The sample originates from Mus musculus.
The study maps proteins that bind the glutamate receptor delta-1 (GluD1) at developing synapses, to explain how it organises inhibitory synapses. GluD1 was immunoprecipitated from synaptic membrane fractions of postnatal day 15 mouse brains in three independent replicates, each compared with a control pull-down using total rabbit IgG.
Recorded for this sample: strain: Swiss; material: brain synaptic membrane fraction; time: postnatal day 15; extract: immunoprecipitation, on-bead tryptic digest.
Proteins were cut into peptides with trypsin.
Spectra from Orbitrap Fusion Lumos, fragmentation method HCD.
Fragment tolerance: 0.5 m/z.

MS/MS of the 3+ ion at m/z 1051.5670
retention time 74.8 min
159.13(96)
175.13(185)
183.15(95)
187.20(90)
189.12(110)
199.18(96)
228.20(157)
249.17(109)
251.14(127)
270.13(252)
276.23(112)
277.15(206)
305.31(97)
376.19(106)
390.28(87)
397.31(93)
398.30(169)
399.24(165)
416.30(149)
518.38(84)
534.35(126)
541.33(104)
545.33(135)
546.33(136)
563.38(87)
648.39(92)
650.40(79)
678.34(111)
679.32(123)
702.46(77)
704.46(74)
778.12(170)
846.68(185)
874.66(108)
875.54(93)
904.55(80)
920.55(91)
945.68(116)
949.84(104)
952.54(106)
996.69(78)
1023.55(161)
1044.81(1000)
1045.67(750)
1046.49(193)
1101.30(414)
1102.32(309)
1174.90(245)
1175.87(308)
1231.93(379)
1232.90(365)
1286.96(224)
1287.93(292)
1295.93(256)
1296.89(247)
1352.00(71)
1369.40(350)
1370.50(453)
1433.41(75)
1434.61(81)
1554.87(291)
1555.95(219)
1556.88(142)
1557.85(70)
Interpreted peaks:
175.13: y1 +R
702.46: y6
1554.87: y14
778.12: y14++
846.68: y15++ +H
945.68: y17++ +VV
1101.30: y20++ +LPT
1174.90: y21++ +F
1231.93: y22++ +N
1295.93: y23++ +Q
1369.40: y24++ +F
1433.41: y25++ +Q
189.12: b2 +TS
416.30: b4 +VQ
563.38: b5 +F
952.54: b8 +QNF
1286.96: y23-H2O++
270.13: b3-H2O
398.30: b4-H2O
545.33: b5-H2O
546.33: b5-NH3
1044.81: y19++ or y9
1555.95: y14 iso1
Sequence: TSVQFQNFLPTVVHPGDLQTQLAVQTKR
Confidence: 90%
Formula: C141H226N40O42
Backbone bonds with an ion: 12 of 27
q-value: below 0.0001
Protein: AP-2 complex subunit alpha-1 (Ap2a1, P17426)
Position in protein: 784-811
Taxon: Mus musculus
Residues whose order the peaks leave open: T1-S2, L9-T11, P15-L22, A23-K27